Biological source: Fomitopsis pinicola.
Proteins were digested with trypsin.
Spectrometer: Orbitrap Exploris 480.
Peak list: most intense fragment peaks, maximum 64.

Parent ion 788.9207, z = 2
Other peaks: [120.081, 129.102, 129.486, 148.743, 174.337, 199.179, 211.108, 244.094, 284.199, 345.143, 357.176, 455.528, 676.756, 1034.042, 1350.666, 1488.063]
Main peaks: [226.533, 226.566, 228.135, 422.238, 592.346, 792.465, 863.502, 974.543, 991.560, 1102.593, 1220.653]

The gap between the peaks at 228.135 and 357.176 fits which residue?
The gap amounts to 129.041; the matching residue is glutamate (E) at residue mass 129.043.

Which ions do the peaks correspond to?
422.238 → y3 +FQK
592.346 → y5 +GL
792.465 → y7 +SL
863.502 → y8 +A
991.560 → y9 +Q
1220.653 → y11 +TQ
228.135 → b2 +IN
357.176 → b3 +E
129.102 → y1-H2O
974.543 → y9-NH3
1102.593 → y10-NH3
211.108 → b2-NH3
244.094 → internal NE
284.199 → internal LGL
345.143 → internal NET
120.081 → imm F

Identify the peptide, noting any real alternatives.
INETQQASLGLFQK - 0.99

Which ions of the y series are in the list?
y3, y5, y7, y8, y9 and y11.

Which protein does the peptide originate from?
Iron-sulfur cluster biogenesis chaperone, mitochondrial (FOMPIDRAFT_1044710, S8G810, Fomitopsis schrenkii), residues 627 to 640.